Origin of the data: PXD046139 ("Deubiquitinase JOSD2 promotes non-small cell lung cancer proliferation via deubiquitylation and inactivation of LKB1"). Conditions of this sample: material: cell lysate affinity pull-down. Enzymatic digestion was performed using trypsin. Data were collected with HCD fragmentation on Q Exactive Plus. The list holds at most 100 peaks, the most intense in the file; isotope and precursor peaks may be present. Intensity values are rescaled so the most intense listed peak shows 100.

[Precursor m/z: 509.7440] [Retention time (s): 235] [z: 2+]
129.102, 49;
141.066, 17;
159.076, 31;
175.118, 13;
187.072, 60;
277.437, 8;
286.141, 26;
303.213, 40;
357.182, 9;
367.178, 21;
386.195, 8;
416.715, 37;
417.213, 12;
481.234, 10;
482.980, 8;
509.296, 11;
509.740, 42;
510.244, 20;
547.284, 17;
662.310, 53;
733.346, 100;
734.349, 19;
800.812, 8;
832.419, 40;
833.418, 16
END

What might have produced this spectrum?
1. GEVADEDKR: 99%

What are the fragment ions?
* 159.076 = a2
* 175.118 = y1
* 187.072 = b2
* 286.141 = b3
* 303.213 = y2
* 357.182 = b4
* 367.178 = y6²⁺
* 416.715 = y7²⁺
* 417.213 = y7²⁺ M+1
* 481.234 = y8²⁺
* 547.284 = y4
* 662.310 = y5
* 733.346 = y6
* 734.349 = y6 M+1
* 832.419 = y7
* 833.418 = y7 M+1

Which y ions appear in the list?
y1, y2, y4, y5, y6, y7 and y8.

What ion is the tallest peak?
m/z 733.346 is identified as y6, representing the last 6 residues (ADEDKR), charge 1+.